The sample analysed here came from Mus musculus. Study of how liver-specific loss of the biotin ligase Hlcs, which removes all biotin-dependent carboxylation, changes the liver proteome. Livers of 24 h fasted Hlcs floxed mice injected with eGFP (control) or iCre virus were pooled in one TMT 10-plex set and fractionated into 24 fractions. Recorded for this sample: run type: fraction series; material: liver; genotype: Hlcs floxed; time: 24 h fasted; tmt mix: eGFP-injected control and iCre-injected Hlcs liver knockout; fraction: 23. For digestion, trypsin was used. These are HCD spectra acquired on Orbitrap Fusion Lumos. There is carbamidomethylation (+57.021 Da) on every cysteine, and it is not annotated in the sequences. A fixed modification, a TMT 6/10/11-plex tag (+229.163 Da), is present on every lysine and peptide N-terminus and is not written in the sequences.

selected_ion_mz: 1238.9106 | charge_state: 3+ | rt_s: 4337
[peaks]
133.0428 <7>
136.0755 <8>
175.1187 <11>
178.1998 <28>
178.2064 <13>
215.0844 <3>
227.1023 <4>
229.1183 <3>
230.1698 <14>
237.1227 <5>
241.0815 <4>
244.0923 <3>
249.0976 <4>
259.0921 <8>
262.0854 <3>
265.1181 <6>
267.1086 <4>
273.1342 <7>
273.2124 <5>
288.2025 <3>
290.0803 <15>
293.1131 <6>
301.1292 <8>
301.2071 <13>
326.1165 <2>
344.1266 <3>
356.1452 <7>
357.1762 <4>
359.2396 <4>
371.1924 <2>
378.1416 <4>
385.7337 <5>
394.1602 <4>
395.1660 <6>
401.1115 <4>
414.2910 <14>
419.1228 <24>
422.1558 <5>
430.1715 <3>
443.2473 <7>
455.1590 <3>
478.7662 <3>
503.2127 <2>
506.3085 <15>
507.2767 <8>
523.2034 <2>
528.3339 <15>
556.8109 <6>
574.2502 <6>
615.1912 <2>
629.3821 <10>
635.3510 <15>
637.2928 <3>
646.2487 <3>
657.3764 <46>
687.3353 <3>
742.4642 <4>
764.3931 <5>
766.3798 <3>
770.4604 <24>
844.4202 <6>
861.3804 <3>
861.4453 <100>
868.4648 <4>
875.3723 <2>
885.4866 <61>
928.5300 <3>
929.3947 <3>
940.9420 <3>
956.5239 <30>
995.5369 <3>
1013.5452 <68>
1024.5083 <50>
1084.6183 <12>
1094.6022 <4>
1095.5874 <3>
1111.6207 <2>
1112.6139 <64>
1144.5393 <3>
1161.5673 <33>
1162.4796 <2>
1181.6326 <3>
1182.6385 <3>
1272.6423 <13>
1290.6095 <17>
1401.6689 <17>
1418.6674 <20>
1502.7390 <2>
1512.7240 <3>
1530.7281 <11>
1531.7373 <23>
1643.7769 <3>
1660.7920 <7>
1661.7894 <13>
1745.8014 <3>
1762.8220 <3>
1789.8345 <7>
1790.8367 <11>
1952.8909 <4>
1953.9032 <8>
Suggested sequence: ALNEIDAGVCEEMTYEEIQEHYPEEFALR
Probability correct: 99%
Molecular formula: C159[13C]4H245N38[15N]O56S2
Bond coverage: 26 of 28
Protein: 6-phosphofructo-2-kinase/fructose-2,6-bisphosphatase 1 (Pfkfb1, P70266)
Location: 325-353
Organism: Mus musculus
Matched peaks: y7 at 861.4453, b8 at 1013.5452, b9 at 1112.6139, b6 at 885.4866, y8 at 1024.5083, b4 at 657.3764, y9 at 1161.5673, b7 at 956.5239, b5 at 770.4604, internal CEE at 419.1228, y11 at 1418.6674, y10 at 1290.6095, b3 at 528.3339, y4 at 506.3085, internal CE at 290.0803, y5 at 635.3510, tag ion at 230.1698, b2 at 414.2910, b1 at 301.2071, b10 at 1272.6423, y13 isotope at 1661.7894, a9 at 1084.6183, b12 at 1530.7281, y1 at 175.1187, y14 isotope at 1790.8367, a4 at 629.3821, imm. Y at 136.0755, internal EE at 259.0921, internal HY at 301.1292, y15 isotope at 1953.9032, internal HY-CO at 273.1342, y14 at 1789.8345, imm. C(cam) at 133.0428, internal PEE at 356.1452, y13 at 1660.7920, internal TY at 265.1181, internal YE at 293.1131, internal PEEFA at 574.2502, internal QEH at 395.1660, y7-NH3 at 844.4202, internal YEE at 422.1558, a1 at 273.2124, y6 at 764.3931, internal TY-CO at 237.1227, a5 at 742.4642, internal PE at 227.1023, internal EH at 267.1086, b9-H2O at 1094.6022, internal LNE at 357.1762, internal EE-H2O at 241.0815, b6-NH3 at 868.4648, y15 at 1952.8909, internal TYE at 394.1602, y3 at 359.2396, internal EH-H2O at 249.0976, internal CEE-H2O at 401.1115, internal NE at 244.0923, y12++ at 766.3798, internal EHY at 430.1715, internal ID at 229.1183, b14-NH3 at 1745.8014, internal CE-CO at 262.0854, b8-H2O at 995.5369, a7 at 928.5300, y9-NH3 at 1144.5393, internal PEEFAL at 687.3353, y2 at 288.2025, b12-H2O at 1512.7240, y10-NH3++ at 637.2928, b14 at 1762.8220, b9-NH3 at 1095.5874, internal EIQ at 371.1924, internal TYEE at 523.2034, internal PEEF at 503.2127, a12 at 1502.7390